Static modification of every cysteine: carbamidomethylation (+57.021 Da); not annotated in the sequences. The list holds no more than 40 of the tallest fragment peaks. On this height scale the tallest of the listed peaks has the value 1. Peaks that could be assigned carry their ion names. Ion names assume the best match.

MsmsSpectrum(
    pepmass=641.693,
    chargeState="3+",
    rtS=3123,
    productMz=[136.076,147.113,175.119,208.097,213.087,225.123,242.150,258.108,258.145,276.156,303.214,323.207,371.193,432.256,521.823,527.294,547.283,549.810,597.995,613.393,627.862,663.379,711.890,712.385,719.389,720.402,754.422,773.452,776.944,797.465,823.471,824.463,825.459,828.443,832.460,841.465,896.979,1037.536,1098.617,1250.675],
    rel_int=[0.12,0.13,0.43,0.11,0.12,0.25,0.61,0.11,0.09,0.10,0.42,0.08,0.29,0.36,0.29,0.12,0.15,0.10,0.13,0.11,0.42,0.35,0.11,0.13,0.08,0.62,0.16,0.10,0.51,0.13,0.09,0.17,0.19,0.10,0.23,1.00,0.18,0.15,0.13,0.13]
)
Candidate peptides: unidentified

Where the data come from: Taxonomy: Myxococcus xanthus DK 1622. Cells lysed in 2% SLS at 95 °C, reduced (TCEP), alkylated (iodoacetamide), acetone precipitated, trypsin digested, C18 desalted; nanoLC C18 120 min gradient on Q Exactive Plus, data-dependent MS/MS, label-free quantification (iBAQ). Recorded for this sample: strain: DK1622 derivative. Protease used: trypsin.